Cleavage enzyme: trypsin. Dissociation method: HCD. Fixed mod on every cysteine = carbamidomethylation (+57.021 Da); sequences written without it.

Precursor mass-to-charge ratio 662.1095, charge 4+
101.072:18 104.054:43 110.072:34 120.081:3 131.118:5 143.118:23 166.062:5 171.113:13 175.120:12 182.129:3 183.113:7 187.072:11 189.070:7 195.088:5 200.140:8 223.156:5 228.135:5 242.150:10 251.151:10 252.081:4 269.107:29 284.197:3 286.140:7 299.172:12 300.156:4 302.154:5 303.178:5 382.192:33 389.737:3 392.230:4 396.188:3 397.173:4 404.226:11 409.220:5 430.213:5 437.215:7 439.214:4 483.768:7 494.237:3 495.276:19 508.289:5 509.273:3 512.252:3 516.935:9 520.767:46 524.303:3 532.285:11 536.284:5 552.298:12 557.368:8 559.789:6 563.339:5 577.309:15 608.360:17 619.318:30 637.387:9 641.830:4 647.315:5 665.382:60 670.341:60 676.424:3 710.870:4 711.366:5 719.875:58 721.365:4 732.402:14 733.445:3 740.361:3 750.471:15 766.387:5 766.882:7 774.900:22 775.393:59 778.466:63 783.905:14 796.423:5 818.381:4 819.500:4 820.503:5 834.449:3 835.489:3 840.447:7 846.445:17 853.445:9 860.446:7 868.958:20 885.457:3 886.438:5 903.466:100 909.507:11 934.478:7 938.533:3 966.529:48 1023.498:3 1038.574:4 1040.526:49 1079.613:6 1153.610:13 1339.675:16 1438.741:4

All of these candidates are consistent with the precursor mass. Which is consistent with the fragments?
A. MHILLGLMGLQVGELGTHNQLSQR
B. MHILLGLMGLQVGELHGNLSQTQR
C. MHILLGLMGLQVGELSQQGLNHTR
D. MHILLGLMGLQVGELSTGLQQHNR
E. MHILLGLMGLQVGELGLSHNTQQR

The answer is B. b and y ion matches: 26 for A, 32 for B, 25 for C, 25 for D and 27 for E.

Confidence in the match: very high
Fragment matches: y8+ = 903.466, b7+ = 778.466, b6+ = 665.382, y12++ = 670.341, y14-NH3++ = 775.393, y13++ = 719.875, y9+ = 1040.526, b9+ = 966.529, y9++ = 520.767, imm M = 104.054, imm H = 110.072, b3+ = 382.192, y5+ = 619.318, b2+ = 269.107, int(LG-CO) = 143.118, y14-H2O++ = 774.900, y16++ = 868.958, b4+ = 495.276, imm Q = 101.072, b5+ = 608.360, y7+ = 846.445, y12+ = 1339.675, a7+ = 750.471, y10++ = 577.309, y14++ = 783.905, y6+ = 732.402, int(LG) = 171.113, y10+ = 1153.610, y1+ = 175.120, int(GLQ) = 299.172, int(GE) = 187.072, b8+ = 909.507, y4+ = 532.285, y3+ = 404.226, int(HI) = 251.151, int(LQ) = 242.150, a6+ = 637.387, int(QV-CO) = 200.140, y15++ = 840.447, b9++ = 483.768, int(VGE) = 286.140, y16-NH3++ = 860.446, int(GELH) = 437.215, int(MG) = 189.070, y17++ = 934.478, b10+ = 1079.613, int(GLM) = 302.154, y8-NH3+ = 886.438, int(HI-CO) = 223.156, int(QV) = 228.135, y13-NH3++ = 711.366, int(HG) = 195.088, y2+ = 303.178, int(MGLQ) = 430.213, y13+ = 1438.741, y13-H2O++ = 710.870, y11++ = 641.830, int(GEL) = 300.156, a9+ = 938.533, y9-NH3++ = 512.252, b7++ = 389.737, int(LLG) = 284.197, y9-NH3+ = 1023.498, y8-H2O+ = 885.457